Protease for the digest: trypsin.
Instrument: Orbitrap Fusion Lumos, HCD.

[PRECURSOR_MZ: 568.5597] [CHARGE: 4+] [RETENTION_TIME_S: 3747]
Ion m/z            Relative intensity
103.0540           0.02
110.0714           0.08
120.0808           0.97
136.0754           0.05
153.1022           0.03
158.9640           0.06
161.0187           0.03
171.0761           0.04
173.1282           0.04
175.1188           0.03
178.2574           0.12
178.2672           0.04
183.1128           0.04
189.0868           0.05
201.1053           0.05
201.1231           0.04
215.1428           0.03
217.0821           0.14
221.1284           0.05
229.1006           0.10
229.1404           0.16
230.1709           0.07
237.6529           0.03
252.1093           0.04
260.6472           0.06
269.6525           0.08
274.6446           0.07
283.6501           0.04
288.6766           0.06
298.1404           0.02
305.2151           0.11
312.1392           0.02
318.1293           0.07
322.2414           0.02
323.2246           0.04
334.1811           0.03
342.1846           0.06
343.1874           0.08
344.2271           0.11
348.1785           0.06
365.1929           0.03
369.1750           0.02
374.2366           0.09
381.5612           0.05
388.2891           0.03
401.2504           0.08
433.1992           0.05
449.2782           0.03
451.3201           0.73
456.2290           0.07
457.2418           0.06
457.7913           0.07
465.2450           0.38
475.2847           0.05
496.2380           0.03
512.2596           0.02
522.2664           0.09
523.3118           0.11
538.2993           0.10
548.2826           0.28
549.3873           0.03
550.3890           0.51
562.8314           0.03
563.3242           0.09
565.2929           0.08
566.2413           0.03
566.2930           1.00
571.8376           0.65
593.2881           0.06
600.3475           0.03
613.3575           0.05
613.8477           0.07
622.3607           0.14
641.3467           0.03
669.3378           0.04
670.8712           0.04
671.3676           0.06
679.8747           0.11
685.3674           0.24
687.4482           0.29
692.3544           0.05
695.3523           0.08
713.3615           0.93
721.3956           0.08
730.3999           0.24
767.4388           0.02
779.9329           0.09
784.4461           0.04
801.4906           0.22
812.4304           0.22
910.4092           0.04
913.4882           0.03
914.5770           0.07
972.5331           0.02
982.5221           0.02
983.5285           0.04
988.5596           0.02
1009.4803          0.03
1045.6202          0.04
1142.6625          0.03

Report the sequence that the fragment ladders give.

Given a precursor m/z of 568.5597 and a charge of 4+, the neutral mass equals 2270.210 Da.

y ions read from the C-terminal end; the starting point is water plus a proton (19.018):
y1 451.3201: +432.3023 = K(+304.21)
y2 550.3890: +99.0689 = V
y3 687.4482: +137.0592 = H
y4 801.4906: +114.0424 = N
y5 914.5770: +113.0864 = L/I
y6 1045.6202: +131.0432 = M
y7 1142.6625: +97.0423 = P
Intact peptide (MH+) less the final y ion: 1128.55 = a gap (residues unknown)

b series, N-terminal residue first, counted from a proton (1.007):
b1 465.2450: +464.2377 = C(+57.02) with the terminal +304.21
b2 566.2930: +101.0480 = T
b3 713.3615: +147.0685 = F
b4 812.4304: +99.0689 = V

Between the cleavages of b 812.4304 and y 1142.6625, by the precursor mass: 317.13 = a gap that fits M + W (order open)

Combined: [+304.2071]-C[+57.0215]TFV{317.13}PMLNHVK[+304.2071]. These steps give only the mass of each gap. Mass does not tell L from I, so L stands for either.

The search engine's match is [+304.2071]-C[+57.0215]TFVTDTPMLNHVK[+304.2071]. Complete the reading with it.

Gap 317.13 -> TDT (317.122)
Calculated mass 2270.205 Da; observed 2270.210 Da.

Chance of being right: 99%
What each peak is: y(1) 451.3201, y(2) 550.3890, y(3) 687.4482, y(3) 2+ 344.2271, y(4) 801.4906, y(4) 2+ 401.2504, y(5) 914.5770, y(5) 2+ 457.7913, y(6) 1045.6202, y(6) 2+ 523.3118, y(7) 1142.6625, y(7) 2+ 571.8376, y(7) 3+ 381.5612, y(8) 2+ 622.3607, y(9) 2+ 679.8747, y(10) 2+ 730.3999, y(11) 2+ 779.9329, b(1) 465.2450, b(2) 566.2930, b(3) 713.3615, b(4) 812.4304, y(5)-NH3 2+ 449.2782, y(7)-NH3 2+ 563.3242, y(8)-H2O 2+ 613.3575, y(8)-NH3 2+ 613.8477, y(9)-H2O 2+ 670.8712, y(9)-NH3 2+ 671.3676, y(10)-H2O 2+ 721.3956, b(2)-H2O 548.2826, b(3)-H2O 695.3523, a(2) 538.2993, a(3) 685.3674, VT-CO internal 173.1282, VT-H2O internal 183.1128, TD-CO internal 189.0868, PM-CO internal 201.1053, VT internal 201.1231, TD internal 217.0821, PM internal 229.1006, NH internal 252.1093, TDT internal 318.1293, PML internal 342.1846, LNH internal 365.1929, PMLN internal 456.2290, PMLNH internal 593.2881, PMLNHV internal 692.3544, imm. H 110.0714, imm. F 120.0808, intact tag 305.2151